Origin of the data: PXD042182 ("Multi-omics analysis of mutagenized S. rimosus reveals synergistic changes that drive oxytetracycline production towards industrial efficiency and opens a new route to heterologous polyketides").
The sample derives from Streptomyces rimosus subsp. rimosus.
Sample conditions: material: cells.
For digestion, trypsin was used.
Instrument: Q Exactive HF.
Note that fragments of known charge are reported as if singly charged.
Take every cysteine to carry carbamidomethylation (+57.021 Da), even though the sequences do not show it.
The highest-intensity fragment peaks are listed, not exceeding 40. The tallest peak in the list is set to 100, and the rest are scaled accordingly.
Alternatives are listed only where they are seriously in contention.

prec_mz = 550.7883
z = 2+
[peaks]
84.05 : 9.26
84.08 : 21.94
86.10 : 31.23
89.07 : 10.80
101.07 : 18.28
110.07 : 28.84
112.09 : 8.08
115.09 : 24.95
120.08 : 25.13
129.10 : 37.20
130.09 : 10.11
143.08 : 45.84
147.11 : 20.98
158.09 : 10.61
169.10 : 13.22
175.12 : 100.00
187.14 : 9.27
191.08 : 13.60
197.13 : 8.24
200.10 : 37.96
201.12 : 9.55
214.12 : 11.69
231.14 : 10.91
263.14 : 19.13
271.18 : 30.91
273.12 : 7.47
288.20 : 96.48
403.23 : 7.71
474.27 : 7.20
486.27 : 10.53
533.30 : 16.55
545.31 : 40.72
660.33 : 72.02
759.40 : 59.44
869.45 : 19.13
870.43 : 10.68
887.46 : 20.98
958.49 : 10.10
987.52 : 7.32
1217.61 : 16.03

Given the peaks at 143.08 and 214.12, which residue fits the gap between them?
The spacing comes out at 71.04. That corresponds to alanine (A), residue mass 71.04.

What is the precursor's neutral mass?
Computed: 1099.562 Da. Method: (m/z − 1.00728) × 2.

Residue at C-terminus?
Arginine [R].

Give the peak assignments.
- 175.12: y(1) +R
- 403.23: y(3) +ID
- 474.27: y(4) +A
- 545.31: y(5) +A
- 660.33: y(6) +D
- 759.40: y(7) +V
- 887.46: y(8) +Q
- 958.49: y(9) +A
- 143.08: b(2) +AA
- 214.12: b(3) +A
- 158.09: y(1)-NH3
- 273.12: y(2)-NH3
- 869.45: y(8)-H2O
- 870.43: y(8)-NH3
- 115.09: a(2)
- 200.10: int(AQ)
- 84.05: immonium Q-NH3
- 86.10: immonium L/I
- 101.07: immonium Q
- 112.09: immonium R-NH3

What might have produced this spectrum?
AAAQVDAAIDR - confident, 99%

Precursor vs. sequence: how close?
The error is -0.1 ppm relative to the theoretical m/z of 550.7884.